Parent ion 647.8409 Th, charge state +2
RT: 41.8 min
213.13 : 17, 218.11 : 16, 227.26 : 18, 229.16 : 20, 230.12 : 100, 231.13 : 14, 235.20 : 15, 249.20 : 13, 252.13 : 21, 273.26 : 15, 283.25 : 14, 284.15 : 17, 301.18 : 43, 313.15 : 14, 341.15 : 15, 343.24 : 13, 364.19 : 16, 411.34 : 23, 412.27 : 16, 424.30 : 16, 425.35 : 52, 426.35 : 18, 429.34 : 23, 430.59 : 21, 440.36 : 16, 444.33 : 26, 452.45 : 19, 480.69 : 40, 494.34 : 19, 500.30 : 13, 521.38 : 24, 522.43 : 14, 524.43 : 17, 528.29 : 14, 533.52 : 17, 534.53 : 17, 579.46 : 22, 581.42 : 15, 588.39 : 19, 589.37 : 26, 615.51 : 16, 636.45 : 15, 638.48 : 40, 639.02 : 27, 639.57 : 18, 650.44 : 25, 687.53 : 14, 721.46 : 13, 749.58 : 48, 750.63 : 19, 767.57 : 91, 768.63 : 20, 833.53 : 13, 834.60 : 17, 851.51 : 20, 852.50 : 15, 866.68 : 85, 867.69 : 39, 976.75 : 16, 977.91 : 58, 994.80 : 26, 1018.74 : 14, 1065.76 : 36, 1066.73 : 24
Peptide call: TGAAQVEGGVHGLV, near certain
Elemental formula: C55H91N17O19 | Monoisotopic mass: 1293.6677 Da | Mass error: -0.4 ppm | Cleavages seen: 8 of 13 | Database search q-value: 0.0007
Assigned peaks:
- b3+, 230.12
- a4+, 273.26
- b4-H2O+, 283.25
- b4+, 301.18
- b5-H2O+, 411.34
- y4+, 425.35
- y4+ isotope, 426.35
- b5+, 429.34
- a6+, 500.30
- y5+, 524.43
- b6+, 528.29
- y6+, 581.42
- y7+, 638.48
- parent-H2O++, 639.02
- y8+, 767.57
- y8+ isotope, 768.63
- y9+, 866.68
- y9+ isotope, 867.69
- y10+, 994.80
- y11+, 1065.76
- y11+ isotope, 1066.73

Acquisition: organism=Arabidopsis thaliana. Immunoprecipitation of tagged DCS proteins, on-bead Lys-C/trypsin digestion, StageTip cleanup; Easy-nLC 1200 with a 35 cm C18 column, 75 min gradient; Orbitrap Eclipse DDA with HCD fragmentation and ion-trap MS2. Conditions of this sample: genotype: DCS4 overexpression (Flag tag); treatment: immunoprecipitation bait DCS4 (Flag tag). For digestion, trypsin was used. Peptide fragmentation: HCD. Fragments were measured at unit resolution, so match them within 0.5 m/z.